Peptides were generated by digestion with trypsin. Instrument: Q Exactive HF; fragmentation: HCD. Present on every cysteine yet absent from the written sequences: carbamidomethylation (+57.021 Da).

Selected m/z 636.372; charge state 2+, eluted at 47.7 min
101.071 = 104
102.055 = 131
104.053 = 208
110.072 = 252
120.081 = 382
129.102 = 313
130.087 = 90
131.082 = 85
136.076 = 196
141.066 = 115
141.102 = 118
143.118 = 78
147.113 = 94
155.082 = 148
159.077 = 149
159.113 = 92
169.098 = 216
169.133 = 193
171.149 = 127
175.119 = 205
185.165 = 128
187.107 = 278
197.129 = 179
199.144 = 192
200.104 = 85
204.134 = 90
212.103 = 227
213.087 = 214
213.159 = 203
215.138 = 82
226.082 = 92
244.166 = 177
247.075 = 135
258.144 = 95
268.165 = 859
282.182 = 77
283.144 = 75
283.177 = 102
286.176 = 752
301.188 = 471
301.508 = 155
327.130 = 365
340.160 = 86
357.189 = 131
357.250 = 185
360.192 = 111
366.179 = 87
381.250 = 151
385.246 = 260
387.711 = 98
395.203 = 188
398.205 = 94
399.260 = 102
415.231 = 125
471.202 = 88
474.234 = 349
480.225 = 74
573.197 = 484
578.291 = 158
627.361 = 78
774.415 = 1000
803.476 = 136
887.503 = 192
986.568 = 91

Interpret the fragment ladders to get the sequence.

The uncharged mass of the precursor at m/z 636.372 (2+) is 1270.729 Da.

y series, C-terminal residue first, counted from water plus a proton (19.018):
y1 147.113: +128.095 = K
y2 204.134: +57.021 = G
y3 301.188: +97.054 = P
y4 415.231: +114.043 = N
y5 578.291: +163.060 = Y
y7 774.415: +196.124 = a gap, perhaps P + V
y8 887.503: +113.088 = L/I
y9 986.568: +99.065 = V
Difference between MH+ and the last y ion: 285.17 = an unresolved gap

The b series goes from the N-terminus, and its starting value is a proton (1.007):
b2 187.107: +186.100 = a gap, perhaps S + V
b3 286.176: +99.069 = V
b4 385.246: +99.070 = V

What the steps support is <186.100>VVL<196.124>YNPGK; they leave the rest open. Read L as L or I.

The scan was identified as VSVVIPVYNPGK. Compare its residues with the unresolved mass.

The gap of 186.100 is VS, calculated 186.100.
The gap of 196.124 is PV, calculated 196.121.
The peptide's calculated mass is 1270.729 Da.

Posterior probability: 99%
Peak assignments:
| m/z | ion |
|---|---|
| 147.113 | y1 |
| 204.134 | y2 |
| 301.188 | y3 |
| 415.231 | y4 |
| 578.291 | y5 |
| 774.415 | y7 |
| 387.711 | y7++ |
| 887.503 | y8 |
| 986.568 | y9 |
| 187.107 | b2 |
| 286.176 | b3 |
| 385.246 | b4 |
| 129.102 | y1-H2O |
| 130.087 | y1-NH3 |
| 283.177 | y3-H2O |
| 398.205 | y4-NH3 |
| 169.098 | b2-H2O |
| 268.165 | b3-H2O |
| 159.113 | a2 |
| 357.250 | a4 |
| 627.361 | precursor-H2O++ |
| 155.082 | int PG |
| 169.133 | int PV-CO |
| 171.149 | int VV-CO |
| 185.165 | int VI-CO |
| 197.129 | int PV |
| 199.144 | int VV |
| 212.103 | int NP |
| 213.159 | int VI |
| 360.192 | int PVY |
| 399.260 | int SVVI |
| 474.234 | int PVYN |
| 136.076 | imm. Y |